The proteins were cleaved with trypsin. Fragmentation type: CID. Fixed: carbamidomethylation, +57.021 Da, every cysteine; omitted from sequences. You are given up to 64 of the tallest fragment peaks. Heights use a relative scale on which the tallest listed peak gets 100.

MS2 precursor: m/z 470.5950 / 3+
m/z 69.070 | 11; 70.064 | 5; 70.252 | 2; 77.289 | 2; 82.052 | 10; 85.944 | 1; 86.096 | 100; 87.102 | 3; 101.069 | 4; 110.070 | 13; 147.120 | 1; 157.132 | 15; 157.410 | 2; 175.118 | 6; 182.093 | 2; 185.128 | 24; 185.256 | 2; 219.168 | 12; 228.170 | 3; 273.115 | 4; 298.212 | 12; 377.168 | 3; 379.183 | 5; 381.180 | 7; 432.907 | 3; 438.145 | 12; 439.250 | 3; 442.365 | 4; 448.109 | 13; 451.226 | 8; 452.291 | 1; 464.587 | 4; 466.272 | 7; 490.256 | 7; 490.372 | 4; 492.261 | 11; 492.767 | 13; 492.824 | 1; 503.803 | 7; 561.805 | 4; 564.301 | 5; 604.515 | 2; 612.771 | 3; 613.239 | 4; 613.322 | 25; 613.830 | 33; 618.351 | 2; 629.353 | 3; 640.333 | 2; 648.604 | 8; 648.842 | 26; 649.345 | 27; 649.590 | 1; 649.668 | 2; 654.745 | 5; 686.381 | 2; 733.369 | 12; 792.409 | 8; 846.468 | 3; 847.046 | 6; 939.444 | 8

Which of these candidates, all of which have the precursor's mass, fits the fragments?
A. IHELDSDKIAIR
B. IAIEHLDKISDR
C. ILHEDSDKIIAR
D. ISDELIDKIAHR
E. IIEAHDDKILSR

B, which is IAIEHLDKISDR.

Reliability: high, 99%
Fragment annotation: 175.118 y1, 377.168 y3, 490.256 y4, 618.351 y5, 733.369 y6, 846.468 y7, 492.261 y8²⁺, 613.322 y10²⁺, 648.842 y11²⁺, 185.128 b2, 298.212 b3, 564.301 b5, 792.409 b7, 273.115 y2-NH3, 640.333 y11-NH3²⁺, 157.132 a2, 464.587 parent-H2O³⁺, 451.226 internal-AIEH, 86.096 immonium L/I, 110.070 immonium H, 492.767 y8²⁺ isotope, 649.345 y11²⁺ isotope